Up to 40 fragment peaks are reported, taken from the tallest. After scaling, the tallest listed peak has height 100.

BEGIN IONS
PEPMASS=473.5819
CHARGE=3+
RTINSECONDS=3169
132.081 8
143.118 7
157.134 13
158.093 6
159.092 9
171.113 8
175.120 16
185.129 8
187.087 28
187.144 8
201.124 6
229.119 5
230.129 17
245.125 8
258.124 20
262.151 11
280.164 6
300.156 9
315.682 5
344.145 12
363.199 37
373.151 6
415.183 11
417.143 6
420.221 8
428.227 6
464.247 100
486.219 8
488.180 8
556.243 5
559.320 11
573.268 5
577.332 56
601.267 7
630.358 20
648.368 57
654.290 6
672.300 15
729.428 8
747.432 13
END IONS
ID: AWDN[+0.9840]IAVALTTSR
Confidence: 99%
Lower-ranked matches: nothing close
Molecular formula: C62H99N17O21 | Error: +2.6 ppm | Share of listed intensity explained: 88% | Protein: Alsin (ALS2, Q96Q42) | Organism: Homo sapiens | Neutral mass: 1417.724 Da
Marked peaks:
mz,ion
143.12,internal-AV-CO
157.13,internal-IA-CO
158.09,y1-NH3
159.09,imm. W
171.11,internal-AV
175.12,y1
185.13,internal-IA
201.12,internal-N[+0.9840]I-CO
229.12,internal-N[+0.9840]I
230.13,a2
245.13,y2-NH3
258.12,b2
262.15,y2
280.16,y5-H2O++
300.16,internal-N[+0.9840]IA
315.68,y6-H2O++
344.15,internal-DN[+0.9840]I
363.20,y3
373.15,b3
415.18,internal-DN[+0.9840]IA
417.14,internal-WDN[+0.9840]
464.25,y4
488.18,b4
559.32,y5-H2O
573.27,a5
577.33,y5
601.27,b5
630.36,y6-H2O
648.37,y6
654.29,b6-H2O
672.30,b6
729.43,y7-H2O
747.43,y7

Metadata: The specimen is from Homo sapiens. The digesting enzyme was trypsin. Peptides were fragmented with HCD.